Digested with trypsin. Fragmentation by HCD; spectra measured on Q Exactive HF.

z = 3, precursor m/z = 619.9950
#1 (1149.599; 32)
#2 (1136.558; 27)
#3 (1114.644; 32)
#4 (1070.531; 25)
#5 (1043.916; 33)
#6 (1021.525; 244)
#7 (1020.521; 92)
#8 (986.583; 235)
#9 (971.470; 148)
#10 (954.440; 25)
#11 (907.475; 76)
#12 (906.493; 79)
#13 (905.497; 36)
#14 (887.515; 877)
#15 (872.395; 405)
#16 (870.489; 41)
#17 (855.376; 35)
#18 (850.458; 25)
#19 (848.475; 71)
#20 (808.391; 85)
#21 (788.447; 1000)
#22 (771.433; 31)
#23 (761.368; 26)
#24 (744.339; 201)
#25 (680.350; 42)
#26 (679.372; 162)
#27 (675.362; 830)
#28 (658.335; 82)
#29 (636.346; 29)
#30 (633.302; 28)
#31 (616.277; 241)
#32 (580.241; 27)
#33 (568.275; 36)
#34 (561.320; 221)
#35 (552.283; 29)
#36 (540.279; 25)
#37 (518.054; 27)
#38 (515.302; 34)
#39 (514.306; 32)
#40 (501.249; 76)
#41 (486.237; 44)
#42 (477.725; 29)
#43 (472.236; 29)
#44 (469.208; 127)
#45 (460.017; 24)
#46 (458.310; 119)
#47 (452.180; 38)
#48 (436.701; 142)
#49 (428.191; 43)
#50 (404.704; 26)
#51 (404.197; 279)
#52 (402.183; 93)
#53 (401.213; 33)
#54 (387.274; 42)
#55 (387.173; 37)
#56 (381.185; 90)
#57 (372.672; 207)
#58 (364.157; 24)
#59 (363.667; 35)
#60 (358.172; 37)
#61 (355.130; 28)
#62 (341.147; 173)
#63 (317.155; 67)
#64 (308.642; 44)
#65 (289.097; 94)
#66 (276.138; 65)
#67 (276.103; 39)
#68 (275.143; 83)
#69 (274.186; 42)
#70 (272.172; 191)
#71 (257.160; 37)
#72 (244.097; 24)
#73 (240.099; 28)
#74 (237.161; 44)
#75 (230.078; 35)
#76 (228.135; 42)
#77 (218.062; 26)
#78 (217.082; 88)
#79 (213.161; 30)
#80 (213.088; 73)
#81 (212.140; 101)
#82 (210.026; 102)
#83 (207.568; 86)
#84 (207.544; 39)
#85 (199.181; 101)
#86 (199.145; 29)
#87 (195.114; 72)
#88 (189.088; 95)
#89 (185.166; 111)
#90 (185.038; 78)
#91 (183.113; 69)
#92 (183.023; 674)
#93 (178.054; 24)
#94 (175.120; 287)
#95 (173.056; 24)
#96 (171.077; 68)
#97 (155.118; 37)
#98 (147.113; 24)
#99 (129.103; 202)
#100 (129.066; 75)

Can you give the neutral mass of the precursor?
1856.963 Da, where the mass equals 3 times (m/z − 1.00728).

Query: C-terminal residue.
R = arginine.

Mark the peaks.
y1 +R (175.120), y2 +V (274.186), y3 +I (387.274), y4 +A (458.310), y5 +C (561.320), y6 +N (675.362), y7 +I (788.447), y8 +V (887.515), y9 +V (986.583), y10 +Q (1114.644), y12^2 +DQ (679.372), b2 +KM[+15.9949] (276.138), b3 +Q (404.197), b4 +P (501.249), b5 +D (616.277), b5^2 (308.642), b6 +Q (744.339), b6^2 (372.672), b7 +Q (872.395), b7^2 (436.701), b8 +V (971.470), b8^2 (486.237), b9 +V (1070.531), y2-NH3 (257.160), y6-NH3 (658.335), y8-NH3 (870.489), b2-CH4SO (212.140), b3-NH3 (387.173), b5-CH4SO (552.283), b6-H2O^2 (363.667), b6-NH3^2 (364.157), b7-CH4SO (808.391), b7-NH3 (855.376), b7-NH3^2 (428.191), b8-NH3 (954.440), b8-NH3^2 (477.725), internal VI-CO (185.166), internal VV (199.145), internal PD (213.088), internal VI (213.161), internal NC (218.062), internal QV (228.135), internal M[+15.9949]Q (276.103), internal NCA (289.097), internal QPD (341.147), internal INCA (402.183), internal QPDQ (469.208), internal PDQQV (568.275)

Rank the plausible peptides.
KM[+15.9949]QPDQQVVINCAIVR
Reliability: very high, 99%

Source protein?
Vasodilator-stimulated phosphoprotein (VASP, P50552), residues 53 to 68.

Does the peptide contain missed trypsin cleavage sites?
It contains 1, located after K1.

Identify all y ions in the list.
y1, y2, y3, y4, y5, y6, y7, y8, y9, y10 and y12.